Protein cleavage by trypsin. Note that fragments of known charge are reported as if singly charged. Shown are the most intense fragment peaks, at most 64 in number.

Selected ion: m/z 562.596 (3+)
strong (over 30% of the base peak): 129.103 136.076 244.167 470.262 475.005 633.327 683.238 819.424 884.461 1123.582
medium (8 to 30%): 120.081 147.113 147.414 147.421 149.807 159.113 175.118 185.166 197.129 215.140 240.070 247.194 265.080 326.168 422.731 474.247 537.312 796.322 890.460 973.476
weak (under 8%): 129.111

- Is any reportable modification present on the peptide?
  Yes, the peptide carries oxidation on M1.

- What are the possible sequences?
  M(+15.99)AYDEGLASVYPEPK
Estimated confidence: confident, 99%

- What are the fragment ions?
  y1 = 147.113 | y2 = 244.167 | y4 = 470.262 | y5 = 633.327 | y7 = 819.424 | y8 = 890.460 | b6 = 683.238 | b7 = 796.322 | y1-H2O = 129.103 | Y immonium = 136.076

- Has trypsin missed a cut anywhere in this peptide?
  Count: 0.

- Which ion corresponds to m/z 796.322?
  That's b7 at m/z 796.322, in other words the first 7 residues (MAYDEGL), charge 1+.

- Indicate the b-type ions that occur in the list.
  b6 and b7.